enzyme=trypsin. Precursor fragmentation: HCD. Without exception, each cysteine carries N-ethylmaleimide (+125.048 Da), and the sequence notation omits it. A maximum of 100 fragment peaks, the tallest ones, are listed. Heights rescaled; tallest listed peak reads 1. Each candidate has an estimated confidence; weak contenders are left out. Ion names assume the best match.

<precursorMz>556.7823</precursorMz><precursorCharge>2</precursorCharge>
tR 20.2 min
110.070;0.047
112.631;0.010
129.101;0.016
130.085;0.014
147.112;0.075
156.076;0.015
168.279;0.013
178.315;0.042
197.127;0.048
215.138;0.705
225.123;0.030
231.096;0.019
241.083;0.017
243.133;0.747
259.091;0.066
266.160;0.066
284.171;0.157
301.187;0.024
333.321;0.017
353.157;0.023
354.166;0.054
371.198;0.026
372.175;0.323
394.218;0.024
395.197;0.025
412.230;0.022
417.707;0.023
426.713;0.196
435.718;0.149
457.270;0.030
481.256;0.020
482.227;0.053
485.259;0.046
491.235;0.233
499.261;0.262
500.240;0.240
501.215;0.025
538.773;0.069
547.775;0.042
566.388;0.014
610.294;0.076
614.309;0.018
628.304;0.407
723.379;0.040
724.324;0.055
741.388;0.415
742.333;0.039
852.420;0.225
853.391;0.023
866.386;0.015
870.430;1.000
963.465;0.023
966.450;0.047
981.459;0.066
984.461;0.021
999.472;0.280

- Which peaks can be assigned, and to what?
  147.112 (y(1) +K); 284.171 (y(2) +H); 412.230 (y(3) +Q); 499.261 (y(4) +S); 628.304 (y(5) +E); 741.388 (y(6) +L); 371.198 (y(6)++); 870.430 (y(7) +E); 435.718 (y(7)++); 999.472 (y(8) +E); 500.240 (y(8)++); 243.133 (b(2) +LE); 372.175 (b(3) +E); 485.259 (b(4) +L); 966.450 (b(8)); 129.101 (y(1)-H2O); 130.085 (y(1)-NH3); 266.160 (y(2)-H2O); 394.218 (y(3)-H2O); 610.294 (y(5)-H2O); 723.379 (y(6)-H2O); 852.420 (y(7)-H2O); 426.713 (y(7)-H2O++); 981.459 (y(8)-H2O); 491.235 (y(8)-H2O++); 225.123 (b(2)-H2O); 354.166 (b(3)-H2O); 215.138 (a(2)); 547.775 (precursor-H2O++); 231.096 (int(EE-CO)); 241.083 (int(EE-H2O)); 259.091 (int(EE)); 353.157 (int(SQH)); 501.215 (int(EELE)); 110.070 (H immonium)

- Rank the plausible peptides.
  LEELESQHK
P(correct): 99%